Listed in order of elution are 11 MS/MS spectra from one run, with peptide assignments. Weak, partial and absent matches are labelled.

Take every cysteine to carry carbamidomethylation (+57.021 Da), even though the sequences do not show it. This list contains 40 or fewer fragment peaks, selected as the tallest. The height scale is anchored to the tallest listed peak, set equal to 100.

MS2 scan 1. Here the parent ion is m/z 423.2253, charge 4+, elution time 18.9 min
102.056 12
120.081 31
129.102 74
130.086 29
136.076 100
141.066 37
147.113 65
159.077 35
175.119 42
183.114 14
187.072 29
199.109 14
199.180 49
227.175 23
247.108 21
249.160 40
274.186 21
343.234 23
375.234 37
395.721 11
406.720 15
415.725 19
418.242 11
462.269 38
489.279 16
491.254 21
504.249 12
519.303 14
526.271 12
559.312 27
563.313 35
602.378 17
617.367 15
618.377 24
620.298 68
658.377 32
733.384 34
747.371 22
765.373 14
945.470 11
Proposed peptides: no confident match

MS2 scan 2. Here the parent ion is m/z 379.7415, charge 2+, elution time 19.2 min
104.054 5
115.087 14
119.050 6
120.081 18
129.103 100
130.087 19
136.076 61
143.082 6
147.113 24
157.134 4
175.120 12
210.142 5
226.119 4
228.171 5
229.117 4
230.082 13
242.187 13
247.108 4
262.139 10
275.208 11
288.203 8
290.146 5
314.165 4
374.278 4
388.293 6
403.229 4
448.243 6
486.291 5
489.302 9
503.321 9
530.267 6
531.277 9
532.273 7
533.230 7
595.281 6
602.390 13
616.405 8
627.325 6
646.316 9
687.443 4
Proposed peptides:
- AAIDIKK, 0.98
Theoretical neutral mass: 757.4698 Da
Mass error: -1.8 ppm
Organism: Clostridioides difficile
Interpreted peaks: 129.103 y1-H2O, 147.113 y1, 130.087 y1-NH3, 115.087 a2, 275.208 y2, 503.321 y4, 616.405 y5, 388.293 y3, 143.082 b2, 486.291 y4-NH3, 228.171 a3, 687.443 y6

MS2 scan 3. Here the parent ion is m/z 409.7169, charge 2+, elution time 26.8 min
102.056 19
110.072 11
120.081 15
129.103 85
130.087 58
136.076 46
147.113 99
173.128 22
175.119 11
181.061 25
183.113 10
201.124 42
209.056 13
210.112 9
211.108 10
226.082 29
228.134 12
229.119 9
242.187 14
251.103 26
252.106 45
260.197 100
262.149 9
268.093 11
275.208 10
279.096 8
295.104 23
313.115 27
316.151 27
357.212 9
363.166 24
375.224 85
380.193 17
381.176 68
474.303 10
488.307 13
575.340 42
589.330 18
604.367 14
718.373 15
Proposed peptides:
- ENSIDLK, 0.95
Theoretical neutral mass: 817.4181 Da
Mass error: +1.3 ppm
Organism: Clostridioides difficile
Interpreted peaks: 260.197 y2, 147.113 y1, 129.103 y1-H2O, 375.224 y3, 130.087 y1-NH3, 201.124 int(SI), 575.340 y5, 226.082 b2-H2O, 313.115 b3-H2O, 316.151 int(SID), 173.128 int(SI-CO), 102.056 a1, 242.187 y2-H2O, 488.307 y4, 183.113 int(SI-H2O), 229.119 int(ID), 357.212 y3-H2O

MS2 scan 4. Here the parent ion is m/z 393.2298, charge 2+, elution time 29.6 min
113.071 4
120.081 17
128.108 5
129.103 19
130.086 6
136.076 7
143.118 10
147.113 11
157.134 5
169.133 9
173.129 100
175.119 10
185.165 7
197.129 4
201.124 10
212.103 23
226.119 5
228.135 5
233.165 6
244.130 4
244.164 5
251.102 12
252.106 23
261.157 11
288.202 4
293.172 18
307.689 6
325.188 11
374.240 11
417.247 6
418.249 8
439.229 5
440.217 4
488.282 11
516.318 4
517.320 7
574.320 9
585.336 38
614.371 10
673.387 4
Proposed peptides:
- SIPNLNK, 0.90
Theoretical neutral mass: 784.4443 Da
Mass error: +0.9 ppm
Organism: Clostridioides difficile
Interpreted peaks: 173.129 a2, 585.336 y5, 212.103 int(PN), 129.103 y1-H2O, 293.172 y5^2, 325.188 int(IPN), 488.282 y4, 261.157 y2, 147.113 y1, 374.240 y3, 201.124 b2, 130.086 y1-NH3, 439.229 int(PNLN), 228.135 int(NL), 244.130 y2-NH3

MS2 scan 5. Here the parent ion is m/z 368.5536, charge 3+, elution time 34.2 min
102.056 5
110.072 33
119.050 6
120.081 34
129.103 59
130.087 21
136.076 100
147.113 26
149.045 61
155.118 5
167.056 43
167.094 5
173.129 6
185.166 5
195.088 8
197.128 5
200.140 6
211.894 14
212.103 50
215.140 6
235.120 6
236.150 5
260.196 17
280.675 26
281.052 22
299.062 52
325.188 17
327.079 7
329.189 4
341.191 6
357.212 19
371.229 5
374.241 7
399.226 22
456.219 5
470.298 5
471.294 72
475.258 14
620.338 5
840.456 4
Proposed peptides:
- VKEIYPNIK, 0.95
Theoretical neutral mass: 1102.6386 Da
Mass error: +0.3 ppm
Organism: Clostridioides difficile
Interpreted peaks: 136.076 Y immonium, 471.294 y4, 129.103 y1-H2O, 147.113 y1, 130.087 y1-NH3, 357.212 b3, 325.188 int(PNI), 260.196 y2, 374.241 y3, 236.150 y4^2, 102.056 E immonium, 371.229 int(KEI), 470.298 b4

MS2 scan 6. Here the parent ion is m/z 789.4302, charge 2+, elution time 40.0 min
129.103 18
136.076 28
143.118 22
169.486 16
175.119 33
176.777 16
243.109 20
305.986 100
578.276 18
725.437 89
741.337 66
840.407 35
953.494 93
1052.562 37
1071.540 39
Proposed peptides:
- AVLNQVIVYHHER, 0.99
Theoretical neutral mass: 1576.8474 Da
Mass error: -1.0 ppm
Organism: Clostridioides difficile
Interpreted peaks: 953.494 y7, 741.337 y5, 1052.562 y8, 840.407 y6, 175.119 y1, 136.076 Y immonium, 143.118 a2, 243.109 int(NQ), 578.276 y4

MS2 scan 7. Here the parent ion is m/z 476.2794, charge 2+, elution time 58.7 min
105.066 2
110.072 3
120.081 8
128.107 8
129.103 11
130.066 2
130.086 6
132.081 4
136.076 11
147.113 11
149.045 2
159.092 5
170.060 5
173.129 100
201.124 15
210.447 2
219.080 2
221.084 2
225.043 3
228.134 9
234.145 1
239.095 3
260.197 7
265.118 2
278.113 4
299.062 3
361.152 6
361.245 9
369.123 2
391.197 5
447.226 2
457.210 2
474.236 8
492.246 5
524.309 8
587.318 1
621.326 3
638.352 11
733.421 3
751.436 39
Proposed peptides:
- SILNYTLK, 0.98
Theoretical neutral mass: 950.5437 Da
Mass error: +0.6 ppm
Organism: Clostridioides difficile
Interpreted peaks: 173.129 a2, 751.436 y6, 201.124 b2, 136.076 Y immonium, 129.103 y1-H2O, 638.352 y5, 147.113 y1, 228.134 int(LN), 361.245 y3, 524.309 y4, 260.197 y2, 130.086 y1-NH3, 492.246 int(LNYT), 391.197 int(LNY), 278.113 int(NY), 621.326 y5-NH3, 733.421 y6-H2O, 265.118 int(YT)

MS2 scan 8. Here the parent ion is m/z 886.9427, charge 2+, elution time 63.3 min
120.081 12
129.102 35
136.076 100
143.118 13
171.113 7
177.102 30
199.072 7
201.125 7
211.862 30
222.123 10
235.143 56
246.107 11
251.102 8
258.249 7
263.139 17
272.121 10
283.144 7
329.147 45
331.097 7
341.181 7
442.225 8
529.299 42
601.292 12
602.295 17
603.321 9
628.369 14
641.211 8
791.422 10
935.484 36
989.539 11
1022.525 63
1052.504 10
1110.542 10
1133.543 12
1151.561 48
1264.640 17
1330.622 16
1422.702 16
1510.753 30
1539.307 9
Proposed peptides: not identified

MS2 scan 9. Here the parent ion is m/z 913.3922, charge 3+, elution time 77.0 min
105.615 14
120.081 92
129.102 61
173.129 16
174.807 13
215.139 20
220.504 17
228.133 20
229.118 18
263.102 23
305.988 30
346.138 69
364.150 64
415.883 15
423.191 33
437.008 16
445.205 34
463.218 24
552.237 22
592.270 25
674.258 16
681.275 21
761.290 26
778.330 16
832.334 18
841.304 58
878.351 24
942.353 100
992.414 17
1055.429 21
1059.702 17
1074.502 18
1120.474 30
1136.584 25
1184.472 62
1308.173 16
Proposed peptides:
- FDTVFPACGSSNSAIELTCEEM(ox)EK, 0.90
Theoretical neutral mass: 2737.1557 Da
Mass error: -0.4 ppm
Organism: Clostridioides difficile
Interpreted peaks: 942.353 y7, 120.081 F immonium, 346.138 b3-H2O, 364.150 b3, 1184.472 y9, 129.102 y1-H2O, 841.304 y6, 445.205 b4-H2O, 423.191 y3, 1120.474 y9-CH4SO, 592.270 b5-H2O, 463.218 b4, 878.351 y7-CH4SO, 263.102 b2, 552.237 y4, 1055.429 y8, 681.275 y5, 215.139 int(LT)

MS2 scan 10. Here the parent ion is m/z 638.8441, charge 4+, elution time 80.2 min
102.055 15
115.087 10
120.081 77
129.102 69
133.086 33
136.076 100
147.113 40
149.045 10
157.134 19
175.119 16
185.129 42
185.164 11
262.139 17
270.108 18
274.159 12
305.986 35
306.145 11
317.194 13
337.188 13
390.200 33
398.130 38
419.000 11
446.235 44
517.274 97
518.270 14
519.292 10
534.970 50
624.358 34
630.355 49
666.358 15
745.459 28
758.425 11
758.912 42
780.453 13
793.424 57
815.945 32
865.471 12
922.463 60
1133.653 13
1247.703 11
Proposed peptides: no reliable match

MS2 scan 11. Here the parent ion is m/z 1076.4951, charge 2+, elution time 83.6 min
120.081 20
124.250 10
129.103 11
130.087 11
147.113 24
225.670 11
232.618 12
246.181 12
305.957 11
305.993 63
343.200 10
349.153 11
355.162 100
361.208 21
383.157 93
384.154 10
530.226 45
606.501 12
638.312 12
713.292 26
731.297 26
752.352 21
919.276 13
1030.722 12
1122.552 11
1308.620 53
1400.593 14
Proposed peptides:
- (pyro)-QGDVFNSITNNNLNNYDVK, 0.90
Theoretical neutral mass: 2150.9869 Da
Mass error: -5.2 ppm
Organism: Clostridioides difficile
Interpreted peaks: 355.162 a4, 383.157 b4, 1308.620 y11, 530.226 b5, 731.297 b7, 713.292 b7-H2O, 147.113 y1, 752.352 y6, 361.208 y3, 120.081 F immonium, 638.312 y5, 246.181 y2, 129.103 y1-H2O, 130.087 y1-NH3, 349.153 int(FNS), 343.200 y3-H2O

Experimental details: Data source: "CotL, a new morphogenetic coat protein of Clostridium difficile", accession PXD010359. Sample source (organism): Clostridioides difficile 630. Sample details: strain: 630; material: spores; extract: total spore proteins, urea 8 M. Protease used: trypsin. Which instrument and fragmentation? Q Exactive HF and HCD.